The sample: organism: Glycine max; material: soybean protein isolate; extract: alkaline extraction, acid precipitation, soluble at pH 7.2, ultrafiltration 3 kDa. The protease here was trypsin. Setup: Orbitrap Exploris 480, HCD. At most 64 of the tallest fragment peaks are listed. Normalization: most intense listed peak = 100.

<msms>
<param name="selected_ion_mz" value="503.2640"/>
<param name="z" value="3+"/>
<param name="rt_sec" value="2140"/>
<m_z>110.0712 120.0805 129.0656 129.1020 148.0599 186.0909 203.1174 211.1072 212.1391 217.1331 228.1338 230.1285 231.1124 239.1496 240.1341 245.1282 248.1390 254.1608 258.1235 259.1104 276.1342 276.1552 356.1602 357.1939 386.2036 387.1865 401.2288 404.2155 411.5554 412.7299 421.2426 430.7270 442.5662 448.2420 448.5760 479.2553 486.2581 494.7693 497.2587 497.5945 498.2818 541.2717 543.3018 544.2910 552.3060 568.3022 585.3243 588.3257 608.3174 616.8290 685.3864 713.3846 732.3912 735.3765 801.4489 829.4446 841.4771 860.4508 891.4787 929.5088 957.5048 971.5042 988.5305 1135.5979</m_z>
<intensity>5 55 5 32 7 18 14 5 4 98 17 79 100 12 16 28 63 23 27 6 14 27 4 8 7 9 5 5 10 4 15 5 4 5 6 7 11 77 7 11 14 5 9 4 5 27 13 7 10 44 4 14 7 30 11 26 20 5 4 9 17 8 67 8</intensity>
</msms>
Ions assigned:
ion	m/z
Imm-H	110.0712
Imm-F	120.0805
y1	148.0599
internal FP-CO	217.1331
internal FP	245.1282
a2	248.1390
internal PR	254.1608
b2-H2O	258.1235
b2-NH3	259.1104
b2	276.1342
y2	276.1552
b3-NH3	356.1602
y3-H2O	386.2036
y3-NH3	387.1865
internal FPR	401.2288
y3	404.2155
y10+++	411.5554
y8-NH3++	486.2581
y8++	494.7693
p-H2O+++	497.2587
p-H2O+++ M+1	497.5945
internal PFPR	498.2818
y4	541.2717
y9++	568.3022
internal PRPPH	585.3243
internal PPHQK	588.3257
internal PRPPHQ	713.3846
y6	735.3765
y7	891.4787
y8-NH3	971.5042
y8	988.5305
y9	1135.5979
ID: QFPFPRPPHQKE
Estimated confidence: 99%
Could also be: nothing close
Molecular formula: C71H102N20O17
Theoretical neutral mass: 1506.7732 Da
Precursor mass error: -2.0 ppm
Bond coverage: 9 of 11
Observed mass: 1506.770 Da
Order not fixed by the main ion series: Q1-F2